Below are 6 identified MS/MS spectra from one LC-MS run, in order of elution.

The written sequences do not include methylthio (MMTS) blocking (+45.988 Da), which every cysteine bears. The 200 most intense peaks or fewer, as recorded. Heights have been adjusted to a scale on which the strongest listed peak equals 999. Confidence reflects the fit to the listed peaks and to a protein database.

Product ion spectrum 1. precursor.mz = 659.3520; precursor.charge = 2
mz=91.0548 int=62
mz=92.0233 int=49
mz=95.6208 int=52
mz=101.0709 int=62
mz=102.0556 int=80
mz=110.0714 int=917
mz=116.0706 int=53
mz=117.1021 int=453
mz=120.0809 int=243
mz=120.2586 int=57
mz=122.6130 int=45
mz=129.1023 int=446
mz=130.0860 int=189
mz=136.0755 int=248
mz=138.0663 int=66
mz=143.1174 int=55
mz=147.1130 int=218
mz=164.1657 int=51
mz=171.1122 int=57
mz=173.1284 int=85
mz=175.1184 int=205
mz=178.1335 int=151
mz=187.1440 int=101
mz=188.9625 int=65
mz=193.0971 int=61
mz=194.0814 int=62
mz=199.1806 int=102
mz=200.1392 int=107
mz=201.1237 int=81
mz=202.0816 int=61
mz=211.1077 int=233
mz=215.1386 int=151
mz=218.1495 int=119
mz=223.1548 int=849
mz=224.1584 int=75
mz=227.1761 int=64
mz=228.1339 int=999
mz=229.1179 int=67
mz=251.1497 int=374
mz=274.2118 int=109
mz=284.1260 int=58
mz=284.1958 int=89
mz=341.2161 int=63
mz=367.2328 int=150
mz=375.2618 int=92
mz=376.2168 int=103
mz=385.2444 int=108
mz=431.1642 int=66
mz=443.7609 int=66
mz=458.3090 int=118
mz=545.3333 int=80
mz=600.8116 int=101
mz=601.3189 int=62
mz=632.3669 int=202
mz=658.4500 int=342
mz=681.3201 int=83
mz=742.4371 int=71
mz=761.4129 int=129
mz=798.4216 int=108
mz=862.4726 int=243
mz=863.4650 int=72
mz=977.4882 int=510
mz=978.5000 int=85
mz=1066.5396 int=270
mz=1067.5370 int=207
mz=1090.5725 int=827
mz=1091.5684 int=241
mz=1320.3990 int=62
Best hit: VQIDTESSGILR, 99%
Peak annotations:
m/z 228.13: b2+
m/z 1090.57: y10+
m/z 977.49: y9+
m/z 862.47: y8+
m/z 1091.57: y10+ isotope
m/z 211.11: b2-NH3+
m/z 175.12: y1+
m/z 632.37: y6+
m/z 761.41: y7+
m/z 458.31: y4+
m/z 200.14: a2+
m/z 600.81: y11-H2O++
m/z 284.20: int(GIL)
m/z 978.50: y9+ isotope
m/z 102.06: imm(E)
m/z 545.33: y5+
m/z 341.22: b3+
m/z 101.07: imm(Q)
m/z 601.32: y11-H2O++ isotope

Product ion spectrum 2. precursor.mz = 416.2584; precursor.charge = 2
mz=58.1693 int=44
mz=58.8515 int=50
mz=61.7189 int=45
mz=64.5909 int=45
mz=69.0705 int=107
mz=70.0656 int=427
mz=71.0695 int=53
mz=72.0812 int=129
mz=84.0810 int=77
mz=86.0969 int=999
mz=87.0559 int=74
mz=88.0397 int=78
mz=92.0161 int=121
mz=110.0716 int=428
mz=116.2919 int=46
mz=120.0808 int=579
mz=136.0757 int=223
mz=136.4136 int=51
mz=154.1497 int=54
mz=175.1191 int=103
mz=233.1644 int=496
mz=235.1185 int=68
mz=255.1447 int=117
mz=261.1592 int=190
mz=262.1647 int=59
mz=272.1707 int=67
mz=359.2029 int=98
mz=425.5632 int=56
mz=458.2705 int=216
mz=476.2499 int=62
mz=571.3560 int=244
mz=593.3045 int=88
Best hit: LFIVSPR, 95%
Peak annotations:
m/z 86.10: imm(L/I)
m/z 120.08: imm(F)
m/z 233.16: a2+
m/z 70.07: imm(P)
m/z 571.36: y5+
m/z 458.27: y4+
m/z 261.16: b2+
m/z 72.08: imm(V)
m/z 255.14: y2-NH3+
m/z 175.12: y1+
m/z 359.20: y3+
m/z 272.17: y2+
m/z 262.16: b2+ isotope
m/z 71.07: imm(P) isotope

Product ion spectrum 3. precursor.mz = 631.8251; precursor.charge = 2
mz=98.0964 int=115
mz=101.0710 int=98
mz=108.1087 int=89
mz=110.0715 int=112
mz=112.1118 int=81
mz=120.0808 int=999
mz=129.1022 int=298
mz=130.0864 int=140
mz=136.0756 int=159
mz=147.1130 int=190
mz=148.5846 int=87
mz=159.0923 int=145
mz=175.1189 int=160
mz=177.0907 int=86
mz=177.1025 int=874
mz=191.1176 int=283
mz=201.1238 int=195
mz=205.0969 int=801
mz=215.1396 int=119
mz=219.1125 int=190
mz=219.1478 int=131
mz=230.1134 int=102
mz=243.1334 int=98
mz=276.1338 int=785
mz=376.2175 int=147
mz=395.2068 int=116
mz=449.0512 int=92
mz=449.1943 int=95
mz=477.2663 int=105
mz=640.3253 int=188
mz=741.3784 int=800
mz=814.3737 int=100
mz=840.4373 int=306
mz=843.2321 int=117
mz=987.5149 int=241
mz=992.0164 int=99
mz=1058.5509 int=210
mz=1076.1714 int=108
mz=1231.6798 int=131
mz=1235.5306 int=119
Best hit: GFAFVTYTTQK, 99%
Peak annotations:
m/z 120.08: imm(F)
m/z 177.10: a2+
m/z 205.10: b2+
m/z 741.38: y6+
m/z 276.13: b3+
m/z 840.44: y7+
m/z 129.10: y1-H2O+
m/z 191.12: int(FA-CO)
m/z 987.51: y8+
m/z 1058.55: y9+
m/z 201.12: int(VT)
m/z 147.11: y1+
m/z 219.11: int(FA)
m/z 640.33: y5+
m/z 136.08: imm(Y)
m/z 376.22: y3+
m/z 130.09: y1-NH3+
m/z 477.27: y4+
m/z 230.11: int(TQ)
m/z 101.07: imm(Q)

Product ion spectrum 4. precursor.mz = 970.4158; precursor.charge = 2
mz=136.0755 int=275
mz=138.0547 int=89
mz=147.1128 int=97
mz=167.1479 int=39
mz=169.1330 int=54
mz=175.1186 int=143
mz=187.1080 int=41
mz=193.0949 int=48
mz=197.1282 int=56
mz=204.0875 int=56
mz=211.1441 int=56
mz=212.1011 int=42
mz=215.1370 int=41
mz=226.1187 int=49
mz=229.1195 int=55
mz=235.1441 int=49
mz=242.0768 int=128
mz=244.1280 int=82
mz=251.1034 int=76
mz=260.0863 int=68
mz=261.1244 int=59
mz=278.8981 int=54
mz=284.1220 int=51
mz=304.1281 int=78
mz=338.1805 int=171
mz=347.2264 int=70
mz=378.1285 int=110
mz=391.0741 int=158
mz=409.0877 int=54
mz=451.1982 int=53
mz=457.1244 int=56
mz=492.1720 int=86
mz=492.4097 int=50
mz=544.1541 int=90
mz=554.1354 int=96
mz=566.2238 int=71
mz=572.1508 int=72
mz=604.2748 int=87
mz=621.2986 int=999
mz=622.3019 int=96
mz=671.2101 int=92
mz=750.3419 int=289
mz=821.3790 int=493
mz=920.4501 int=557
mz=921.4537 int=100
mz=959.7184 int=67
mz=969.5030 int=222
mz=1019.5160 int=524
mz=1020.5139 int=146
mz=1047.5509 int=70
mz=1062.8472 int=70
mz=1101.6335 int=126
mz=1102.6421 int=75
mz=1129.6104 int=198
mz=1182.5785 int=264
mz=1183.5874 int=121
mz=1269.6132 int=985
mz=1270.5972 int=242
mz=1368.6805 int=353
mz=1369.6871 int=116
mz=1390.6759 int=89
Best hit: DGSCYVSYVVAEPGEYR, 99%
Peak annotations:
m/z 621.30: y5+
m/z 1269.61: y11+
m/z 920.45: y8+
m/z 1019.52: y9+
m/z 821.38: y7+
m/z 1368.68: y12+
m/z 750.34: y6+
m/z 136.08: imm(Y)
m/z 1182.58: y10+
m/z 338.18: y2+
m/z 391.07: b4-H2O+
m/z 1020.51: y9+ isotope
m/z 175.12: y1+
m/z 242.08: b3-H2O+
m/z 1183.59: y10+ isotope
m/z 1369.69: y12+ isotope
m/z 921.45: y8+ isotope
m/z 554.14: b5-H2O+
m/z 622.30: y5+ isotope
m/z 671.21: b6+
m/z 544.15: a5+
m/z 604.27: y5-NH3+
m/z 251.10: int(SY)
m/z 572.15: b5+
m/z 260.09: b3+
m/z 457.12: int(GSCY)
m/z 409.09: b4+
m/z 284.12: int(EPG)
m/z 187.11: int(VS)

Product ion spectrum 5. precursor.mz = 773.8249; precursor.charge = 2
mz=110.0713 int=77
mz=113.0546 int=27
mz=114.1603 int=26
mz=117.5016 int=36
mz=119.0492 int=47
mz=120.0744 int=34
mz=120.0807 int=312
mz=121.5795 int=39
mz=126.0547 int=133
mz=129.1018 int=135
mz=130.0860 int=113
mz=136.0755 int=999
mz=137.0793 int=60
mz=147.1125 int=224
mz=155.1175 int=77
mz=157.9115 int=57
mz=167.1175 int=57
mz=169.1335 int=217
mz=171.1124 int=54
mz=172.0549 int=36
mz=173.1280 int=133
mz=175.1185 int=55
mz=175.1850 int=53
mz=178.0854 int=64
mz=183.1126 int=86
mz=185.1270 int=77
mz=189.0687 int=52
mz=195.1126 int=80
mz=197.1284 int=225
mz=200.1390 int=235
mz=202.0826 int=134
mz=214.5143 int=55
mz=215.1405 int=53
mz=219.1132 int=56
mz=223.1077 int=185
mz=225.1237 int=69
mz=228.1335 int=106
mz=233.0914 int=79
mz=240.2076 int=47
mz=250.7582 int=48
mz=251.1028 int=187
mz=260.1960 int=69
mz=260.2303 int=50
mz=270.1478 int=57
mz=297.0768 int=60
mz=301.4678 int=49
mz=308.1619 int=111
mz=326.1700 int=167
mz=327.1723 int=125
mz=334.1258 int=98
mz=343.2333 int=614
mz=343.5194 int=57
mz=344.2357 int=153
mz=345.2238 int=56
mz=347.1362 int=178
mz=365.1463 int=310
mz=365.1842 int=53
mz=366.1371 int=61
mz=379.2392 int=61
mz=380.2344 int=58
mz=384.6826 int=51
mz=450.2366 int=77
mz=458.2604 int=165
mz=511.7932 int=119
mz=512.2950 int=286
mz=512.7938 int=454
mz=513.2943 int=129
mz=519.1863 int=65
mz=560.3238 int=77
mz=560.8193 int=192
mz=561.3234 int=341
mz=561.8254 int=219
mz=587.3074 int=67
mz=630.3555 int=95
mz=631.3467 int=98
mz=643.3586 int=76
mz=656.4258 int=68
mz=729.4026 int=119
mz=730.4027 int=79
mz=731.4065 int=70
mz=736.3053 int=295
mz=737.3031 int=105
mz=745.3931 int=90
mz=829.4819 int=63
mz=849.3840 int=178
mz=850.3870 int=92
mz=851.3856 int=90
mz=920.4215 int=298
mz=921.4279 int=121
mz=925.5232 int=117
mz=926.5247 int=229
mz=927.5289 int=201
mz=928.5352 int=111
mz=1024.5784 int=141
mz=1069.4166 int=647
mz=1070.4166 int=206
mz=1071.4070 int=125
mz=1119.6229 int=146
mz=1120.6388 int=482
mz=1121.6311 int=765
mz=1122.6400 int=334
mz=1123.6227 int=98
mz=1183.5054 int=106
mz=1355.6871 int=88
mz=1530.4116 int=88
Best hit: YSNLCALCEDPVK, 99%
Peak annotations:
m/z 136.08: imm(Y)
m/z 1069.42: y9+
m/z 343.23: y3+
m/z 365.15: b3+
m/z 920.42: y8+
m/z 736.31: y6+
m/z 147.11: y1+
m/z 1070.42: y9+ isotope
m/z 251.10: b2+
m/z 223.11: a2+
m/z 347.14: b3-H2O+
m/z 849.38: y7+
m/z 458.26: y4+
m/z 344.24: y3+ isotope
m/z 129.10: y1-H2O+
m/z 921.43: y8+ isotope
m/z 130.09: y1-NH3+
m/z 737.30: y6+ isotope
m/z 334.13: int(LCA)
m/z 850.39: y7+ isotope
m/z 851.39: y7+ 2nd isotope
m/z 233.09: b2-H2O+
m/z 587.31: y5+
m/z 137.08: imm(Y) isotope

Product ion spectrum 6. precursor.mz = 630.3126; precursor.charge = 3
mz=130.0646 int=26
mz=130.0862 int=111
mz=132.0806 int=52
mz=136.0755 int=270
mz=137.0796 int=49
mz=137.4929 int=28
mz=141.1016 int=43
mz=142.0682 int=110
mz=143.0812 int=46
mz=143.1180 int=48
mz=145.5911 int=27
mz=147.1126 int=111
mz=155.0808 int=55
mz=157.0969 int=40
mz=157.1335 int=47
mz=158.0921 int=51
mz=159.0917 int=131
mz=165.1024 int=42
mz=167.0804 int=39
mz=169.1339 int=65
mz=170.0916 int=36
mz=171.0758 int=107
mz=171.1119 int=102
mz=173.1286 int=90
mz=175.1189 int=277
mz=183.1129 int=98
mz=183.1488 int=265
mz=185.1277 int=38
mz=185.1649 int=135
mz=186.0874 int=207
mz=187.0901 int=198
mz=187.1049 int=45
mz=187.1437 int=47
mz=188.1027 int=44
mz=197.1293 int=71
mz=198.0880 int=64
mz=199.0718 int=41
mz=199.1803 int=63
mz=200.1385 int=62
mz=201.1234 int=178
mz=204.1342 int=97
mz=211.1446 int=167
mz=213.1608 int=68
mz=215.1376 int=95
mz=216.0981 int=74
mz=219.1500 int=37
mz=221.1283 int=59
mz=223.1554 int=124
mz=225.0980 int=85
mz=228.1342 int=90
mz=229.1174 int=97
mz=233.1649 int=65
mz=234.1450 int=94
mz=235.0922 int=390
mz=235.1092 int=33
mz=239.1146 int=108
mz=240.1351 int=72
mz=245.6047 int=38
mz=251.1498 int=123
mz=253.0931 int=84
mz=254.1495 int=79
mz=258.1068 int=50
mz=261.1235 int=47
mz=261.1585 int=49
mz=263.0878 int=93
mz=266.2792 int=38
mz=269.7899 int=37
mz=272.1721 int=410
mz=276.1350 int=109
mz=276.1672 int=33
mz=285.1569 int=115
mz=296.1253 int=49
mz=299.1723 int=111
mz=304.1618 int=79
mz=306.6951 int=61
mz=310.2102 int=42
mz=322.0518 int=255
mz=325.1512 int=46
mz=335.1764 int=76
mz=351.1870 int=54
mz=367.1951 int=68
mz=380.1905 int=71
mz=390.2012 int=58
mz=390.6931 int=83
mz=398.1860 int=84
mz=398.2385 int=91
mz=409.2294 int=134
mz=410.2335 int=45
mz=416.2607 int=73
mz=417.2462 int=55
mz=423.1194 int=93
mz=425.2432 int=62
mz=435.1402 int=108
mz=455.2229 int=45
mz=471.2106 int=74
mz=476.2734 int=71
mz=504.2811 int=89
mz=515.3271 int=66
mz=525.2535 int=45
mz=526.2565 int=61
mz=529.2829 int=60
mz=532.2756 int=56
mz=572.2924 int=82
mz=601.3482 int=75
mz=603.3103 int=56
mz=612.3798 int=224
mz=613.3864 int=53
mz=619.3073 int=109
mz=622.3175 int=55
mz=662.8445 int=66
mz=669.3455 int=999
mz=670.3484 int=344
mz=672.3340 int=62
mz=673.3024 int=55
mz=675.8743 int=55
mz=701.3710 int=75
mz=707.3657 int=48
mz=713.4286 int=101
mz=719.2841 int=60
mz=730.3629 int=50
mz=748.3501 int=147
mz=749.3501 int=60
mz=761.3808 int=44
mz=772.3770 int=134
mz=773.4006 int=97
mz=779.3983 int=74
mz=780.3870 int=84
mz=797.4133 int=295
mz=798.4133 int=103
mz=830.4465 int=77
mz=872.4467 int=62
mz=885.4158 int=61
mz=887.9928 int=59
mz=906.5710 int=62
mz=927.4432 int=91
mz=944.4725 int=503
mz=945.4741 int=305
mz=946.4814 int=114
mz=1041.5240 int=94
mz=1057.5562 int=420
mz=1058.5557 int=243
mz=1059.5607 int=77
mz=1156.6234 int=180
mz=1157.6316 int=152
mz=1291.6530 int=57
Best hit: LCGDLGQVLFQPYHPR, 99%
Peak annotations:
m/z 669.35: y5+
m/z 944.47: y7+
m/z 1057.56: y8+
m/z 272.17: y2+
m/z 235.09: a2+
m/z 670.35: y5+ isotope
m/z 945.47: y7+ isotope
m/z 175.12: y1+
m/z 136.08: imm(Y)
m/z 322.05: int(CGD)
m/z 1058.56: y8+ isotope
m/z 1156.62: y9+
m/z 1157.63: y9+ isotope
m/z 409.23: y3+
m/z 285.16: int(GQV)
m/z 946.48: y7+ 2nd isotope
m/z 299.17: int(LGQ)
m/z 435.14: b4+
m/z 263.09: b2+
m/z 398.24: int(LGQV)
m/z 927.44: b9-H2O+
m/z 390.69: y6-NH3++
m/z 572.29: y4+
m/z 1059.56: y8+ 2nd isotope
m/z 335.18: y5++
m/z 662.84: y11-NH3++
m/z 529.28: y8++
m/z 158.09: y1-NH3+
m/z 137.08: imm(Y) isotope
m/z 410.23: y3+ isotope

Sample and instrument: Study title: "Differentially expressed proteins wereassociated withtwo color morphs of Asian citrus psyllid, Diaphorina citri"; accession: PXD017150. Sample origin: Diaphorina citri. Digestion: trypsin. MS instrument: Q Exactive.